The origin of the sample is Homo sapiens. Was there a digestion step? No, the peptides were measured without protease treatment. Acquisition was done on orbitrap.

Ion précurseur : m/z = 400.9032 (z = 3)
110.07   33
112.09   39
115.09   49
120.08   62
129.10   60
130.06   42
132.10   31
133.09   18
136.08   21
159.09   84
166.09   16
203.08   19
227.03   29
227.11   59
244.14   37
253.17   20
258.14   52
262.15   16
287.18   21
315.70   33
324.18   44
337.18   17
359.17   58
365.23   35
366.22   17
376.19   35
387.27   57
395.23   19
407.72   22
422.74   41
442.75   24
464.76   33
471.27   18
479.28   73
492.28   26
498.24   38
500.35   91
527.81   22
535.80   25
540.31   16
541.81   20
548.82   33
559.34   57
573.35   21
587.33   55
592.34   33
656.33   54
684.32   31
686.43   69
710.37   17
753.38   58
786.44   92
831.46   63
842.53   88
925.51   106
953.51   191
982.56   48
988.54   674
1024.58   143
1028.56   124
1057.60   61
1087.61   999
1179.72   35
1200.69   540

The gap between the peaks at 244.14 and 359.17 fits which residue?
Difference 115.03, in line with aspartate (D) (residue mass 115.03).

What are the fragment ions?
132.10 -> y1 +L; 387.27 -> y3 +RV; 500.35 -> y4 +L; 686.43 -> y5 +W; 842.53 -> y6 +R; 479.28 -> y7^2 +D; 244.14 -> b2 +SR; 359.17 -> b3 +D; 258.14 -> b4^2 +R; 407.72 -> b6^2 +WL; 548.82 -> y8-17^2; 227.11 -> b2-17; 498.24 -> b4-17; 684.32 -> b5-17; 953.51 -> b7-17; 395.23 -> parent-17^3; 1200.69 -> parent; 112.09 -> Imm-R-17; 159.09 -> Imm-W

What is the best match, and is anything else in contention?
1. SRDRWLRVL (prob. 99%)

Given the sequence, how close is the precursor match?
Expected m/z 400.9035; deviation -0.8 ppm.

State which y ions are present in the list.
y1, y3, y4, y5, y6 and y7.

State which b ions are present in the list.
b2, b3, b4 and b6.

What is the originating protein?
Chromatin-remodeling ATPase INO80 (INO80, Q9ULG1), residues 856 to 864.